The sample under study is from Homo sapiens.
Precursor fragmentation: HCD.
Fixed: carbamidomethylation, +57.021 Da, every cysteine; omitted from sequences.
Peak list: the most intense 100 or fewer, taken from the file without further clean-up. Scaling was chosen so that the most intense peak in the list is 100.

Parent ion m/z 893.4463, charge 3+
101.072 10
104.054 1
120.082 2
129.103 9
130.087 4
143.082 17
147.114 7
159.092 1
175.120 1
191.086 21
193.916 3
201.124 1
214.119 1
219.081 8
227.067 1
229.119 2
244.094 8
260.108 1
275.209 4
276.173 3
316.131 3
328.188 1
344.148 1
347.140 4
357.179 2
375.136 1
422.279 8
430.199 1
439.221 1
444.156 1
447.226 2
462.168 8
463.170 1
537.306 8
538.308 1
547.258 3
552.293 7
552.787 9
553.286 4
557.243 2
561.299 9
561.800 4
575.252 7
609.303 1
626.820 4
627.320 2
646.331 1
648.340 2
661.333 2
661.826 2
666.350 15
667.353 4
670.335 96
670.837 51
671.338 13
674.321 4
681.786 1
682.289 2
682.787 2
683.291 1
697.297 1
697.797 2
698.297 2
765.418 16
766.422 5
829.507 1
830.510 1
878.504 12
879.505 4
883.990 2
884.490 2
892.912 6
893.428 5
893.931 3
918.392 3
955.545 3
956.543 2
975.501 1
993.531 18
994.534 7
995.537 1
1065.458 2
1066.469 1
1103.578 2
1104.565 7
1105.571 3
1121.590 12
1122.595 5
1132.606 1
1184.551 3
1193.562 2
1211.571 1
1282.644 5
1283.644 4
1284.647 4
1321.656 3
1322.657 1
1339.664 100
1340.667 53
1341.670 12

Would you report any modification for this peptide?
Yes, record carbamylation on the N-terminus.

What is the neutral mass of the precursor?
That works out to 2677.317 Da: (m/z − 1.00728) × 3.

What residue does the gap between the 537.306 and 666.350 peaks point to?
The gap equals 129.044 and corresponds to glutamate (E), which has a residue mass of 129.043.

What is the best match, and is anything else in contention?
1. [Carbamyl]-LGERGNLEGELKSMQDLVEDFKK - probable

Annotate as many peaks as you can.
{"147.114": "y1", "275.209": "y2", "422.279": "y3", "537.306": "y4", "666.350": "y5", "765.418": "y6", "878.504": "y7", "993.531": "y8", "1121.590": "y9", "561.299": "y9^2+", "626.820": "y10^2+", "1339.664": "y11", "214.119": "b2", "670.335": "b6", "130.087": "y1-NH3", "648.340": "y5-H2O", "1103.578": "y9-H2O", "1104.565": "y9-NH3", "552.293": "y9-H2O^2+", "552.787": "y9-NH3^2+", "1321.656": "y11-H2O", "661.333": "y11-H2O^2+", "661.826": "y11-NH3^2+", "129.103": "a1", "191.086": "internal-SM-CO", "201.124": "internal-DL-CO", "219.081": "internal-SM", "229.119": "internal-DL", "244.094": "internal-QD", "260.108": "internal-MQ", "276.173": "internal-FK", "328.188": "internal-DLV", "344.148": "internal-VED", "347.140": "internal-SMQ", "357.179": "internal-NLE", "375.136": "internal-MQD", "462.168": "internal-SMQD", "101.072": "imm Q", "104.054": "imm M", "120.082": "imm F", "463.170": "internal-SMQD isotope", "538.308": "y4 isotope", "553.286": "y9-NH3^2+ isotope", "561.800": "y9^2+ isotope", "627.320": "y10^2+ isotope", "667.353": "y5 isotope", "671.338": "b6 isotope", "766.422": "y6 isotope", "879.505": "y7 isotope", "994.534": "y8 isotope", "995.537": "y8 2nd isotope", "1105.571": "y9-NH3 isotope", "1122.595": "y9 isotope", "1322.657": "y11-H2O isotope", "1340.667": "y11 isotope", "1341.670": "y11 2nd isotope"}

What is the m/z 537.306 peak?
m/z 537.306: y4, the last 4 residues (DFKK), charge 1+.

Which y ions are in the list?
y1, y2, y3, y4, y5, y6, y7, y8, y9, y10 and y11.

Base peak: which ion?
The ion y11 gives the peak at m/z 1339.664; it corresponds to the last 11 residues (SMQDLVEDFKK), charge 1+.

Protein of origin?
Keratin, type II cytoskeletal 2 oral (KRT76, Q01546), residues 249 to 271.